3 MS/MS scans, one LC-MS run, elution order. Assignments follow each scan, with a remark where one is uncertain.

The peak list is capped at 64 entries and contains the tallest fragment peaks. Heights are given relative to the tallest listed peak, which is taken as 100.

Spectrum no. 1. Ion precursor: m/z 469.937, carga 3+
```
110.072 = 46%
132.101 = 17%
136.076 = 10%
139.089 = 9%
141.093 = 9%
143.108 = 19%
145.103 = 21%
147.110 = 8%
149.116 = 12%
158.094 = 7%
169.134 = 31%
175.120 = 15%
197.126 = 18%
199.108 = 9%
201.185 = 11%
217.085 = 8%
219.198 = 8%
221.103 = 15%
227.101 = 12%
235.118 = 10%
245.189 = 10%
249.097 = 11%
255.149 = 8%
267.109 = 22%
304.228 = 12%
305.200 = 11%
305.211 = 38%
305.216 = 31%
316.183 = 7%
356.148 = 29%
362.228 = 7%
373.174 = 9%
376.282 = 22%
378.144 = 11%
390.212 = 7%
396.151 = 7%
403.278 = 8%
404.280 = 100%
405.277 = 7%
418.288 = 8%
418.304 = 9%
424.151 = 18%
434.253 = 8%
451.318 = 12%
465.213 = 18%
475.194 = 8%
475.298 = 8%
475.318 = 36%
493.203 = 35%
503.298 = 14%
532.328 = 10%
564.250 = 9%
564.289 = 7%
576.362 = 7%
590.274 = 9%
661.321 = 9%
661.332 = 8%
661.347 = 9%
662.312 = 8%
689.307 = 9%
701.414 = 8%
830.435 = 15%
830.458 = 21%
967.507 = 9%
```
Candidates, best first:
#1 [iTRAQ8plex]-LTGLSEISQR | 65%
#2 another sequence or form | 35%
Peak labels:
y1-NH3: 158.094
y1: 175.120
whole tag: 305.216
y3: 390.212
b1: 418.304
y4: 503.298
b3: 576.362

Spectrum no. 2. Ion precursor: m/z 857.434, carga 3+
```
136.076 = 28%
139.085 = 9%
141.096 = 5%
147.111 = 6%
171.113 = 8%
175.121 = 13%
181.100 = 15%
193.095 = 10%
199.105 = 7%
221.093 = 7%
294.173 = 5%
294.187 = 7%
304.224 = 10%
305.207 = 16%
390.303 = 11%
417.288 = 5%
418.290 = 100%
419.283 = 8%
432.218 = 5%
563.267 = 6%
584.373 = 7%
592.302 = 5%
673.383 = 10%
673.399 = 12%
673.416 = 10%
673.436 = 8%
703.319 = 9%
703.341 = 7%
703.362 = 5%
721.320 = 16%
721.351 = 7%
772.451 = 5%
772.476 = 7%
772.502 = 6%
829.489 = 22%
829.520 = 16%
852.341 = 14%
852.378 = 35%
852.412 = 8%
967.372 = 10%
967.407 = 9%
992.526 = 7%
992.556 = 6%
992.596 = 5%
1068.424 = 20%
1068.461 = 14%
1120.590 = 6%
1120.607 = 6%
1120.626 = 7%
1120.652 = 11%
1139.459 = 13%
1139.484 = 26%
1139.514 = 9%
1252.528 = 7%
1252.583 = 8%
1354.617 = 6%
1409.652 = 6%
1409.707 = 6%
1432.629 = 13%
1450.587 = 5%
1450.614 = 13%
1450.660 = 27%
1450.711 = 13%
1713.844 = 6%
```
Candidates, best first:
#1 [iTRAQ8plex]-IPSAVGYQPTLATDMGTMQER | 99%
PTMs: an iTRAQ 8-plex tag on the N-terminus
Peak labels:
Imm-Y: 136.076
internal-AV: 171.113
y1: 175.121
internal-GY-CO: 193.095
internal-GY: 221.093
a1: 390.303
b1: 418.290
y3: 432.218
y4: 563.267
b3-H2O: 584.373
b4: 673.416
y6-H2O: 703.319
y6: 721.320
b5: 772.476
b6: 829.520
y7: 852.378
y8: 967.407
b7: 992.556
y9: 1068.461
b8: 1120.626
y10: 1139.484
y11: 1252.583
y13-H2O: 1432.629
y13: 1450.660

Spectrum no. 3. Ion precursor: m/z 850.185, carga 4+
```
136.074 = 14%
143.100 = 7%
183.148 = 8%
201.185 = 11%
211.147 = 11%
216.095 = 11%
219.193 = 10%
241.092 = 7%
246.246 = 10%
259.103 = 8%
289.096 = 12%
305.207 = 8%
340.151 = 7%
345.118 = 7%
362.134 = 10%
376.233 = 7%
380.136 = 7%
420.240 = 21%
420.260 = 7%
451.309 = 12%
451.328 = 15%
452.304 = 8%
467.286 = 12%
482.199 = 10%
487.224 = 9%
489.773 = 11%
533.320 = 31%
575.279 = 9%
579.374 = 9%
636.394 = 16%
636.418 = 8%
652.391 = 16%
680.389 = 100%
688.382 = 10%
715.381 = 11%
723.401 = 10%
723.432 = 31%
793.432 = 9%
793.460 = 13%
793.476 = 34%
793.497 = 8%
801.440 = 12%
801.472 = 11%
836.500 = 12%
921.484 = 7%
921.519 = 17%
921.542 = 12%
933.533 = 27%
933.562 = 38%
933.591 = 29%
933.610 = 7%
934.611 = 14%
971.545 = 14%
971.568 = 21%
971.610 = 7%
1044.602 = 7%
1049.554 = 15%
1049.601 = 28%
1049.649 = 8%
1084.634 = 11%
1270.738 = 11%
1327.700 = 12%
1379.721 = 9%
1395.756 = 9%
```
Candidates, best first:
#1 [iTRAQ8plex]-DLFIQGAYDTVSQEFGTC[Carbamidomethyl]QPLSGQK[iTRAQ8plex] | 99%
PTMs: an iTRAQ 8-plex tag on the N-terminus, carbamidomethylation on C18 and an iTRAQ 8-plex tag on K25
Species: Felis catus
Peak labels:
Imm-Y: 136.074
internal-SQ: 216.095
internal-C[Carbamidomethyl]Q: 289.096
b1: 420.240
y6²⁺: 467.286
b2: 533.320
y2: 579.374
y3: 636.394
a3: 652.391
b3: 680.389
y4: 723.432
b4: 793.476
y5: 836.500
b5: 921.542
y6: 933.562
y7-NH3: 1044.602
b7: 1049.601
b9: 1327.700
y10: 1379.721

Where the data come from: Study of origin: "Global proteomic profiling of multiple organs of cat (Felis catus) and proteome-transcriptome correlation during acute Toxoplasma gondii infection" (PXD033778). The material is from Felis catus. Sample details: time: 7 days post-infection. Digestion was done with trypsin. The instrument in this experiment was TripleTOF 5600.